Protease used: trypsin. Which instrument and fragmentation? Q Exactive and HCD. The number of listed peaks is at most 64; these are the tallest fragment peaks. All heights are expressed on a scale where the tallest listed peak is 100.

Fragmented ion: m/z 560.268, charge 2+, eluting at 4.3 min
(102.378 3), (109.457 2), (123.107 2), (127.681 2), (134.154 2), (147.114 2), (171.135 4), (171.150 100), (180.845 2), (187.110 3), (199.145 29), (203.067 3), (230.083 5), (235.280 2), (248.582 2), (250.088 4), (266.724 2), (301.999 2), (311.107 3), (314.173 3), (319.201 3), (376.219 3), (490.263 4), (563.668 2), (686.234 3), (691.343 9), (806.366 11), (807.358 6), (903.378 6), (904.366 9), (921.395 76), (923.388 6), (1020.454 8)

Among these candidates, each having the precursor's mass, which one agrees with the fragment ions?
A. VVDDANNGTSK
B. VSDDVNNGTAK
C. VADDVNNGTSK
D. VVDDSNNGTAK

D, sequence VVDDSNNGTAK.

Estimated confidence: 0.99
Labelled peaks: 147.114 -> y1+; 171.150 -> a2+; 199.145 -> b2+; 203.067 -> int DS; 314.173 -> b3+; 319.201 -> y3+; 376.219 -> y4+; 490.263 -> y5+; 691.343 -> y7+; 806.366 -> y8+; 903.378 -> y9-H2O+; 904.366 -> y9-NH3+; 921.395 -> y9+; 1020.454 -> y10+